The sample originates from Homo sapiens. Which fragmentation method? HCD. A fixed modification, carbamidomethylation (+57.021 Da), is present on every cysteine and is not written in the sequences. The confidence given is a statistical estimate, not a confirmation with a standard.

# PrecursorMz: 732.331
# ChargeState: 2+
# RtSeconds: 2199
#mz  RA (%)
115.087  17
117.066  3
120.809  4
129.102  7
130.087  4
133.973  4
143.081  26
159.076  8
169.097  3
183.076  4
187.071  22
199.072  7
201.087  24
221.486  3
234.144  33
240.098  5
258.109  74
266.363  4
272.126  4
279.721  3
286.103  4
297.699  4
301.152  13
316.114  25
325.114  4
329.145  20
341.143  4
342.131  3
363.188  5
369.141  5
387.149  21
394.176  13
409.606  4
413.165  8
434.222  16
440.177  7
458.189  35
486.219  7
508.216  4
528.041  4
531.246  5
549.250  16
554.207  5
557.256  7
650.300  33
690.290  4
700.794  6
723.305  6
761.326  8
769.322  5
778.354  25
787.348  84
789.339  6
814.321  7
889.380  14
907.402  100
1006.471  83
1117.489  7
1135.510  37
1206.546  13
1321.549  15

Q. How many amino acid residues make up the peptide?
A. It has 14 residues.

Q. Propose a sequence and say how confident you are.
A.
1. AADAEVEQTDAESK [near certain]

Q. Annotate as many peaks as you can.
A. y8 (907.402) | y9 (1006.471) | b3 (258.109) | y10 (1135.510) | b5 (458.189) | y2 (234.144) | y6 (650.300) | b2 (143.081) | y7 (778.354) | internal-DAE (316.114) | internal-AE (201.087) | internal-AD (187.071) | internal-ADAE (387.149) | b4 (329.145) | a2 (115.087) | y5 (549.250) | y4 (434.222) | y8-H2O (889.380) | a4 (301.152) | y11 (1206.546) | internal-AD-CO (159.076) | y7-NH3 (761.326) | internal-EVEQ (486.219) | b6 (557.256) | b5-H2O (440.177) | y1-H2O (129.102) | y10-H2O (1117.489) | y5-H2O (531.246) | y3 (363.188) | b3-H2O (240.098) | y1-NH3 (130.087) | internal-AE-H2O (183.076)

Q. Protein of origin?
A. A-kinase anchor protein 8 (AKAP8, O43823), residues 673 to 686.

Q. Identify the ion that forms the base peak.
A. m/z: 907.402 | Ion: y8 | Description: the last 8 residues (EQTDAESK), charge 1+